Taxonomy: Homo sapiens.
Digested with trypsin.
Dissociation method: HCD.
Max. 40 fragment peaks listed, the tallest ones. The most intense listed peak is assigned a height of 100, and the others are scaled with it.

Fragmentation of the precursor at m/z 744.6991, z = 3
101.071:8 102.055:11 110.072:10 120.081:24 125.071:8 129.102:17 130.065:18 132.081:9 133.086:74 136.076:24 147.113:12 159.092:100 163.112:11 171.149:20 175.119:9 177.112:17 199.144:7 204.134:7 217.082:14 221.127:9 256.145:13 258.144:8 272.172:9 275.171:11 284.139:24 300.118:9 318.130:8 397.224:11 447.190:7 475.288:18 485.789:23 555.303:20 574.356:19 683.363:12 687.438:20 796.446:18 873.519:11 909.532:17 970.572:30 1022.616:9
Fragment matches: 147.113 (y1); 275.171 (y2); 475.288 (y4); 574.356 (y5); 687.438 (y6); 873.519 (y7); 970.572 (y8); 485.789 (y8(2+)); 199.144 (b2); 129.102 (y1-H2O); 258.144 (y2-NH3); 171.149 (a2); 397.224 (PWI internal); 101.071 (imm. Q); 102.055 (imm. E); 159.092 (imm. W)
Peptide matches:
- VVGGEDSTDSEWPWIVSIQK (0.90)
PTMs: none
Elemental formula: C100H150N24O34
Explained intensity: 46%
Bond coverage: 8 of 19
Taxon: Homo sapiens